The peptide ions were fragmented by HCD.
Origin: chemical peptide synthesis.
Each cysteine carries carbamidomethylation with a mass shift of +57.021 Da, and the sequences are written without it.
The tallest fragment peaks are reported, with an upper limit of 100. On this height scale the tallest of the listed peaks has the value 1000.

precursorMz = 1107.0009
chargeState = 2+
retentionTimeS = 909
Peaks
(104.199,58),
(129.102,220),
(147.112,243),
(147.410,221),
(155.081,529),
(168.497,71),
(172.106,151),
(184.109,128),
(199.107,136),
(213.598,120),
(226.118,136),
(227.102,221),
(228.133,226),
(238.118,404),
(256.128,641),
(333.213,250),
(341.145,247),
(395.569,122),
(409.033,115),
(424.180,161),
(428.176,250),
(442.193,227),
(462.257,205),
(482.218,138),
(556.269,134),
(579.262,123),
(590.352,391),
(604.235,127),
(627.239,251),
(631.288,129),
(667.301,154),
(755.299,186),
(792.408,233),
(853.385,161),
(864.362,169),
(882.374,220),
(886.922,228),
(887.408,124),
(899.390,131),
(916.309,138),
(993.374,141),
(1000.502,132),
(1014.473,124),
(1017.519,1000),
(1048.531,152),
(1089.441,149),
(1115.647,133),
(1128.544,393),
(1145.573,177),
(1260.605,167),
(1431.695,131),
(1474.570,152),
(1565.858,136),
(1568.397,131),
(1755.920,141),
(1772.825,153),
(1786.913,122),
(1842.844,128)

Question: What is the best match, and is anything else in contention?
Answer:
1) ADPGTPENGNDQPQSDKESVK	99%

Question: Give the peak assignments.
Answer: y9 at 1017.52, a3 at 256.13, y10-NH3 at 1128.54, y5 at 590.35, internal PENGND at 627.24, internal PQSD at 428.18, y3 at 333.21, b4 at 341.15, y1 at 147.11, y7 at 792.41, b5 at 442.19, y1-H2O at 129.10, y4 at 462.26, y10 at 1145.57, y11 at 1260.61, b5-H2O at 424.18, internal PQSDK at 556.27, y9-NH3 at 1000.50

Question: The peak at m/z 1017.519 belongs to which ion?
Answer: The m/z 1017.519 peak is y9, meaning the last 9 residues (PQSDKESVK), charge 1+.